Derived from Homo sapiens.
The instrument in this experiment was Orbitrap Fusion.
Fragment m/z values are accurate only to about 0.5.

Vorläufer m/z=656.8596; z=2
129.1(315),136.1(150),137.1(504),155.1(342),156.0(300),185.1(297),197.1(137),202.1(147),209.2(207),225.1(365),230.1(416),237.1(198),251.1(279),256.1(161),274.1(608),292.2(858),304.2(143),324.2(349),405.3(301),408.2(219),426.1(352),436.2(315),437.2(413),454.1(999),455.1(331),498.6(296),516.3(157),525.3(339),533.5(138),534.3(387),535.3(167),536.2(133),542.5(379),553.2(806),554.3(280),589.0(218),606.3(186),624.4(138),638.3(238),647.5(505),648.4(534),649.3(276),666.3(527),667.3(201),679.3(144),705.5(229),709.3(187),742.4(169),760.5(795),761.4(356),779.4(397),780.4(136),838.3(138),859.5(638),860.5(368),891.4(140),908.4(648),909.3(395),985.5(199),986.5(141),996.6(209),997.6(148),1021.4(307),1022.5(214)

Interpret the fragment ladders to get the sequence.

Precursor: m/z 656.8596; charge: 2+; neutral mass: 1311.705 Da.

y ladder, read from the C-terminal end, beginning with water plus a proton (19.018):
y? 155.1: +136.1 = a stretch that the mass alone does not identify
y? 292.2: +137.1 = H
y? 405.3: +113.1 = L/I
y? 534.3: +129.0 = E
y? 647.5: +113.2 = L/I
y? 760.5: +113.0 = L/I
y? 859.5: +99.0 = V
y? 996.6: +137.1 = H
MH+ exceeds the last y ion by 316.1, corresponding to maybe C(+57.02) + R; order not shown

b series, N-terminal residue first, counted from a proton (1.007):
b2 230.1: +229.1 = maybe D + N, or K/Q + T; order not shown
b4 454.1: +224.0 = maybe H + S; order not shown
b5 553.2: +99.1 = V
b6 666.3: +113.1 = L/I
b7 779.4: +113.1 = L/I
b8 908.4: +129.0 = E
b9 1021.4: +113.0 = L/I
Delta (MH+ - H2O - last b): 273.3 = maybe C(+57.02) + L/I, or S + W; order not shown

From b 230.1, y 996.6 and the neutral mass: 87.0 = S

What the steps support is [229.1 Da]SHVLLELH[136.1 Da]; they leave the rest open. Read L as L or I.

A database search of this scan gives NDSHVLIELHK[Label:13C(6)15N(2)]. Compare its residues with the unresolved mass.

229.1: ND, 229.070 by calculation
136.1: K[Label:13C(6)15N(2)], 136.109 by calculation
Total: 1311.703 Da calculated, 1311.705 Da from the precursor.

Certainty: high
Labelled peaks: y1 155.1; y2 292.2; y3 405.3; y4 534.3; y5 647.5; y5(2+) 324.2; y6 760.5; y7 859.5; y8 996.6; y9(2+) 542.5; b2 230.1; b4 454.1; b5 553.2; b6 666.3; b7 779.4; b8 908.4; b9 1021.4; y1-18 137.1; y2-18 274.1; y4-18 516.3; y9-18(2+) 533.5; b4-18 436.2; b8-17 891.4; a2 202.1; a4 426.1; a6 638.3; b4 13C 455.1; y4 13C 535.3; b5 13C 554.3; b6 13C 667.3; y6 13C 761.4; b7 13C 780.4; y7 13C 860.5; b8 13C 909.3; y8 13C 997.6; b9 13C 1022.5